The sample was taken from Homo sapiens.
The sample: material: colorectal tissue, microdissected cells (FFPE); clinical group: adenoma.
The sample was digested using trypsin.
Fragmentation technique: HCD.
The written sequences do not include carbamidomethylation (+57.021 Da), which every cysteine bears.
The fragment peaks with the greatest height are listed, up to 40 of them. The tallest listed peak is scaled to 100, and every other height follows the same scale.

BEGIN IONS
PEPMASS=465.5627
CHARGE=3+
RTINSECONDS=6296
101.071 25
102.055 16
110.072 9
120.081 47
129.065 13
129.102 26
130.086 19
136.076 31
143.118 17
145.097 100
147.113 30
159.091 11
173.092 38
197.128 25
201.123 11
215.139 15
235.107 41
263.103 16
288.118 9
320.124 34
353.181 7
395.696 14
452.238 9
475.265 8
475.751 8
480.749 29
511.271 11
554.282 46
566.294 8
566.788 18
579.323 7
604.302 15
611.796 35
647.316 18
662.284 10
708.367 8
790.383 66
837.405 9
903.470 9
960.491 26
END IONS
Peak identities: 147.11 is y1; 475.27 is y4; 604.30 is y5; 790.38 is y6; 395.70 is y6(2+); 903.47 is y7; 452.24 is y7(2+); 960.49 is y8; 480.75 is y8(2+); 554.28 is y9(2+); 611.80 is y10(2+); 647.32 is y11(2+); 173.09 is b2; 288.12 is b3; 129.10 is y1-18; 130.09 is y1-17; 145.10 is a2; 235.11 is int(DF-28); 263.10 is int(DF); 320.12 is int(DFG); 102.06 is imm. E; 120.08 is imm. F; 159.09 is imm. W
Peptide call: TADFGIWERGDK (high)
Modifications: none
Elemental formula: C62H91N17O20
Calculated monoisotopic mass: 1393.6626 Da
Mass error: +2.6 ppm
Backbone bonds with an ion: 9 of 11
From protein: Phosphorylase b kinase regulatory subunit alpha, skeletal muscle isoform (PHKA1, P46020)
Protein's organism: Homo sapiens